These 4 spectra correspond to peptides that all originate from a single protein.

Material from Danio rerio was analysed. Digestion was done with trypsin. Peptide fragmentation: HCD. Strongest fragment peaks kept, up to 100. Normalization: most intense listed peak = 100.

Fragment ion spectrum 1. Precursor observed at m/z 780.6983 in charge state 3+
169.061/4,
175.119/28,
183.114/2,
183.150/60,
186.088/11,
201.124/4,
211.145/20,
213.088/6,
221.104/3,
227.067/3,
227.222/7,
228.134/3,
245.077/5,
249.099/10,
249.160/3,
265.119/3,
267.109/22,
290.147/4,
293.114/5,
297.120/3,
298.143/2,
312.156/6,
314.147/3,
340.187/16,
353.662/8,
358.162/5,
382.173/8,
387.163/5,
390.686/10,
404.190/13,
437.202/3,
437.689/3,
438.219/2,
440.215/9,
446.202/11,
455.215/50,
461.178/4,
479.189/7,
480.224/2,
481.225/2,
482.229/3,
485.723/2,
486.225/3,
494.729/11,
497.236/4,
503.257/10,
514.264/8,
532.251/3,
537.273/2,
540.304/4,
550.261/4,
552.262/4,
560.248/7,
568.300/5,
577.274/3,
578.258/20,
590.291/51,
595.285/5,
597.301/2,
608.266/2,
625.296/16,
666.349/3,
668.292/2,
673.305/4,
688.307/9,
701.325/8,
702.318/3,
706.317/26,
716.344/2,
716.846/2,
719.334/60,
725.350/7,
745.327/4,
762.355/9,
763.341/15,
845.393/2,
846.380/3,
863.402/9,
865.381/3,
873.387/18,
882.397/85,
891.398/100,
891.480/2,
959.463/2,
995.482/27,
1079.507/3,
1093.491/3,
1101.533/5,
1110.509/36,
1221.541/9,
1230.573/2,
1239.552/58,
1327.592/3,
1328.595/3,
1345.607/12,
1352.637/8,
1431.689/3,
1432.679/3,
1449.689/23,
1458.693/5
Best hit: EHPDVQGQPIEDLYESVNDR, very high
Fragment ions: {"y1": 175.119, "int PI-CO": 183.150, "int QG": 186.088, "int PI": 211.145, "int PD": 213.088, "int ED-H2O": 227.067, "int VQ": 228.134, "int ED": 245.077, "b2-H2O": 249.099, "int YE-CO": 265.119, "b2": 267.109, "y2": 290.147, "int YE": 293.114, "int PDV": 312.156, "int QGQ": 314.147, "int PIE": 340.187, "b6^2": 353.662, "int IED": 358.162, "b7^2": 382.173, "y3-NH3": 387.163, "y3": 404.190, "b8-H2O^2": 437.202, "b8-NH3^2": 437.689, "int PDVQ": 440.215, "b8^2": 446.202, "int PIED": 455.215, "b4-H2O": 461.178, "b4": 479.189, "b9-H2O^2": 485.723, "b9-H2O^2 iso1": 486.225, "b9^2": 494.729, "int PDVQG": 497.236, "y4": 503.257, "a5": 550.261, "b5-H2O": 560.248, "int PIEDL": 568.300, "b5": 578.258, "y5": 590.291, "int PDVQGQ": 625.296, "b12^2": 673.305, "b6-H2O": 688.307, "y6-H2O": 701.325, "b6": 706.317, "y12-H2O^2": 716.344, "y12-H2O^2 iso1": 716.846, "y6": 719.334, "y12^2": 725.350, "b7-H2O": 745.327, "b7": 763.341, "a8": 863.402, "b8-H2O": 873.387, "y7": 882.397, "b8": 891.398, "y8": 995.482, "y9-NH3": 1093.491, "b10": 1101.533, "y9": 1110.509, "y10-H2O": 1221.541, "b11": 1230.573, "y10": 1239.552, "b12-H2O": 1327.592, "b12-H2O iso1": 1328.595, "b12": 1345.607, "y11": 1352.637, "y12-H2O": 1431.689, "y12": 1449.689, "b13": 1458.693}

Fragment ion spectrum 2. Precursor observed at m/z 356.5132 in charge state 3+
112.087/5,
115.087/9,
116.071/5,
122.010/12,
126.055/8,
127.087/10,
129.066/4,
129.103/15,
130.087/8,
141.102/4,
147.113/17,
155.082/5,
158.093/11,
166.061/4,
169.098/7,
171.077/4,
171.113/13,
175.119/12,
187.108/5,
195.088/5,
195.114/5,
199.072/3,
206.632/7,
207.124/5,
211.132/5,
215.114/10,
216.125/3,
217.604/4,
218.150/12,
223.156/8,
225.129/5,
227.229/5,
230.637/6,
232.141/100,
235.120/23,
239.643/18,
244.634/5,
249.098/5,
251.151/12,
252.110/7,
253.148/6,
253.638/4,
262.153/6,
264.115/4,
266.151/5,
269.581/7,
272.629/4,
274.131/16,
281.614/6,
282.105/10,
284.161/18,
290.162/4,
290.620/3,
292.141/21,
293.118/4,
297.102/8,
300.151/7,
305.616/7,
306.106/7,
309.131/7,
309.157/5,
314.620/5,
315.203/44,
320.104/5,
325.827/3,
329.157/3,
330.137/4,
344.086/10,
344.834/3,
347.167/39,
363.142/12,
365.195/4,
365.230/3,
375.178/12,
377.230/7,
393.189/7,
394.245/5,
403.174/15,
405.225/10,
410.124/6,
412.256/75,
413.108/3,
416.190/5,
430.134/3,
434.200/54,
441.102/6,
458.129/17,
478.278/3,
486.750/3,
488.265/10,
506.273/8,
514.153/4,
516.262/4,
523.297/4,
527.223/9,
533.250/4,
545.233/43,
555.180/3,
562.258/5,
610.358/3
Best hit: GPHLTQSDGR, very high
Fragment ions: {"imm. R-NH3": 112.087, "a2": 127.087, "b2": 155.082, "y1-NH3": 158.093, "y1": 175.119, "y2-NH3": 215.114, "y4^2": 217.604, "y2": 232.141, "b5-H2O^2": 244.634, "b5^2": 253.638, "y5-H2O^2": 272.629, "b3-H2O": 274.131, "b3": 292.141, "b6-NH3^2": 309.157, "y3-H2O": 329.157, "y3": 347.167, "a4": 377.230, "b4": 405.225, "y4-H2O": 416.190, "y4": 434.200, "a5": 478.278, "b5-H2O": 488.265, "b5": 506.273, "y5-NH3": 545.233, "y5": 562.258}

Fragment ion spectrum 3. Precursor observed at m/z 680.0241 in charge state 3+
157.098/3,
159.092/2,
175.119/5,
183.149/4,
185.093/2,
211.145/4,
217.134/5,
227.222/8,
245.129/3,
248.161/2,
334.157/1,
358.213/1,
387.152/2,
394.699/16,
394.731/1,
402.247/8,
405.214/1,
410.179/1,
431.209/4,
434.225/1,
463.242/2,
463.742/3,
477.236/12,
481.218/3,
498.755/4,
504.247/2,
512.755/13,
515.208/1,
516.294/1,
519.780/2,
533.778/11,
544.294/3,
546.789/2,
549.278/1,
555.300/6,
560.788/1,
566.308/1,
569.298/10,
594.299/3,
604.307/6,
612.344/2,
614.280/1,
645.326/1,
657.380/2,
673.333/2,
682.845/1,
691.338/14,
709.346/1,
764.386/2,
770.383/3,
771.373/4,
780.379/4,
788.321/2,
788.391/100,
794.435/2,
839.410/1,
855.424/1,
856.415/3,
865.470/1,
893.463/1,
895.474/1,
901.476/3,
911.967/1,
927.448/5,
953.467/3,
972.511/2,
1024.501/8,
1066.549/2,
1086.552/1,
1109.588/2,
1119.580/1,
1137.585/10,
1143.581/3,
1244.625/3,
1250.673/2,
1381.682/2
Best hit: IPFWIHTGNAIPSSDQVR, very high
Fragment ions: {"int PS-CO": 157.098, "imm. W": 159.092, "y1": 175.119, "a2": 183.149, "int PS": 185.093, "b2": 211.145, "int PF-CO": 217.134, "int PF": 245.129, "int FW": 334.157, "b3": 358.213, "int PSSD": 387.152, "y7^2": 394.699, "y3": 402.247, "int HTGN": 410.179, "int PFW": 431.209, "int PSSDQ": 515.208, "a4": 516.294, "b9^2": 533.778, "b4": 544.294, "b10-NH3^2": 560.788, "b10^2": 569.298, "y5": 604.307, "int PSSDQV": 614.280, "b5": 657.380, "y6-H2O": 673.333, "y6": 691.338, "y7-H2O": 770.383, "y7": 788.391, "b6": 794.435, "y8": 901.476, "y9": 972.511, "b9": 1066.549, "y10": 1086.552, "a10": 1109.588, "b10-H2O": 1119.580, "b10": 1137.585, "y11": 1143.581, "y12": 1244.625, "b11": 1250.673, "y13": 1381.682}

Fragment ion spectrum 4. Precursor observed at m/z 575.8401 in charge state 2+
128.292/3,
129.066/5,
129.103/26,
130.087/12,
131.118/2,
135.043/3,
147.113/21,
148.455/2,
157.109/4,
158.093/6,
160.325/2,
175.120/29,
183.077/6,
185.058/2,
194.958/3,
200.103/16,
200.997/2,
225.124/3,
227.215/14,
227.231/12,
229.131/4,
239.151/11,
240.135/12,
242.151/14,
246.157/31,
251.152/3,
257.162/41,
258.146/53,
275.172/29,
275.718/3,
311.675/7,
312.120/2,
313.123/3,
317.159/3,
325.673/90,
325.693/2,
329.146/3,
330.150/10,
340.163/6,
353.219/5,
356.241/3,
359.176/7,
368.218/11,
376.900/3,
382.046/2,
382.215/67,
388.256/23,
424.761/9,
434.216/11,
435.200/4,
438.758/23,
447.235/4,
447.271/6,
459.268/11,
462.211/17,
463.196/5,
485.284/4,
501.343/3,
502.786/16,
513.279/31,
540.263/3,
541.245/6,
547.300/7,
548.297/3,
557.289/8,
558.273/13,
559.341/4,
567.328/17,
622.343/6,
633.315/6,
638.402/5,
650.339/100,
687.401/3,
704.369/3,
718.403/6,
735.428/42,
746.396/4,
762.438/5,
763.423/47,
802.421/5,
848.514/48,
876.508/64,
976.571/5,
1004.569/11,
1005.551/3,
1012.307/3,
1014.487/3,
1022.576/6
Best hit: RNIEHIIQK, very high
Fragment ions: {"y1-H2O": 129.103, "y1-NH3": 130.087, "y1": 147.113, "int IQ": 242.151, "int HI": 251.152, "y2-H2O": 257.162, "y2-NH3": 258.146, "y2": 275.172, "b5-NH3^2": 317.159, "b5^2": 325.673, "a3": 356.241, "b6^2": 382.215, "y3": 388.256, "b7^2": 438.758, "a4": 485.284, "y4": 501.343, "b8^2": 502.786, "b4": 513.279, "p-NH3^2": 567.328, "a5": 622.343, "b5-NH3": 633.315, "y5": 638.402, "b5": 650.339, "a6": 735.428, "b6-NH3": 746.396, "b6": 763.423, "a7": 848.514, "b7": 876.508, "a8": 976.571, "b8": 1004.569}

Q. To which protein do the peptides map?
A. Protein ERGIC-53 precursor (lman1, A0AB13A3S9).

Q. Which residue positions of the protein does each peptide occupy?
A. GPHLTQSDGR (47-56), IPFWIHTGNAIPSSDQVR (57-74), EHPDVQGQPIEDLYESVNDR (303-322), RNIEHIIQK (441-449).

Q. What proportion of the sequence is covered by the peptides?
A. 57 of its 503 residues (11%).